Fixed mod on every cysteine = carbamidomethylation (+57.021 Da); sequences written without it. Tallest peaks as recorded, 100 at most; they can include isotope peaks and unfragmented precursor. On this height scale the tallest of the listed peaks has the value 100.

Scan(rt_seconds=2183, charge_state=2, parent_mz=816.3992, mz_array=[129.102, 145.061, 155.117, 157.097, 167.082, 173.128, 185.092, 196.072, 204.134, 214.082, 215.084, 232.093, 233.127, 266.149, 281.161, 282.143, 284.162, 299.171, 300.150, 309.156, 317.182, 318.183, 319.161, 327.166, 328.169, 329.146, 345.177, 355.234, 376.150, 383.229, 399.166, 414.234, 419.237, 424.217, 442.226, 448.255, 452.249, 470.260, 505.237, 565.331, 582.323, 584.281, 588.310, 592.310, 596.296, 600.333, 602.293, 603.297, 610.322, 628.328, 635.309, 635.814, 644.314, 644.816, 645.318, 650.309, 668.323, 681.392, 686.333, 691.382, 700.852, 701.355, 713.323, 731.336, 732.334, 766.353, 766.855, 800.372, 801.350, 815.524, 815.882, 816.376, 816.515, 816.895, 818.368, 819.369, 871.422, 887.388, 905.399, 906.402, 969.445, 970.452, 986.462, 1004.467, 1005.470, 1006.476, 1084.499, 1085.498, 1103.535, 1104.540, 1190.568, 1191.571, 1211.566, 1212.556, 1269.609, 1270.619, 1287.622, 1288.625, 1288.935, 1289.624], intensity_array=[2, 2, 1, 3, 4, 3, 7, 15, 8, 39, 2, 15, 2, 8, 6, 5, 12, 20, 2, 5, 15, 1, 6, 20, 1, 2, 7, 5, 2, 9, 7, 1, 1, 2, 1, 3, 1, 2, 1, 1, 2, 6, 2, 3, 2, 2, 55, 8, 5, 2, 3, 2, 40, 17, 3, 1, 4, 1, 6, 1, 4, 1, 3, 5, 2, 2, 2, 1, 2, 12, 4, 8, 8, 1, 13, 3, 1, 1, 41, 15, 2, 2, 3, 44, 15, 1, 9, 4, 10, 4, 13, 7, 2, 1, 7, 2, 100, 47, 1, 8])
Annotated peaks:
* 129.102 = y1-H2O
* 145.061 = b2
* 157.097 = internal PS-CO
* 167.082 = internal PS-H2O
* 185.092 = internal PS
* 204.134 = y2
* 214.082 = b3-H2O
* 215.084 = b3-H2O 13C
* 232.093 = b3
* 266.149 = internal PSV-H2O
* 284.162 = internal PSV
* 317.182 = a4
* 318.183 = a4 13C
* 319.161 = y3
* 327.166 = b4-H2O
* 328.169 = b4-H2O 13C
* 345.177 = b4
* 383.229 = internal PSVV
* 399.166 = internal PWD
* 414.234 = a5
* 424.217 = b5-H2O
* 442.226 = b5
* 470.260 = internal PSVVS
* 505.237 = y4
* 584.281 = y5-H2O
* 600.333 = a7
* 602.293 = y5
* 603.297 = y5 13C
* 610.322 = b7-H2O
* 628.328 = b7
* 635.309 = y12-H2O++
* 635.814 = y12-H2O++ 13C
* 644.314 = y12++
* 644.816 = y12++ 13C
* 645.318 = y12++ 13C2
* 700.852 = y13++
* 701.355 = y13++ 13C
* 713.323 = y6-H2O
* 731.336 = y6
* 732.334 = y6 13C
* 818.368 = y7
* 819.369 = y7 13C
* 887.388 = y8-H2O
* 905.399 = y8
* 906.402 = y8 13C
* 986.462 = y9-H2O
* 1004.467 = y9
* 1005.470 = y9 13C
* 1006.476 = y9 13C2
* 1103.535 = y10
* 1104.540 = y10 13C
* 1190.568 = y11
* 1191.571 = y11 13C
* 1269.609 = y12-H2O
* 1270.619 = y12-H2O 13C
* 1287.622 = y12
* 1288.625 = y12 13C
* 1289.624 = y12 13C2
Best candidate: GSSLPSVVSSEPWDGK
Posterior probability: 99%
Other candidates: none
Share of listed intensity explained: 81%
Cleavages seen: 13 of 15
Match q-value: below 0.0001
Protein: protein disulfide-isomerase (NEZAVI_LOCUS14255, A0A9P0HP00)
Taxon: Nezara viridula
Order not shown by the fragments: G1-S2, G15-K16

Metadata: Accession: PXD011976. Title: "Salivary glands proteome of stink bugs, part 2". Material from Nezara viridula was analysed. Recorded for this sample: material: salivary glands; sex and stage: mature female; extract: soluble protein extract, trypsin digest. Digestion: trypsin. Recorded on Q Exactive Plus.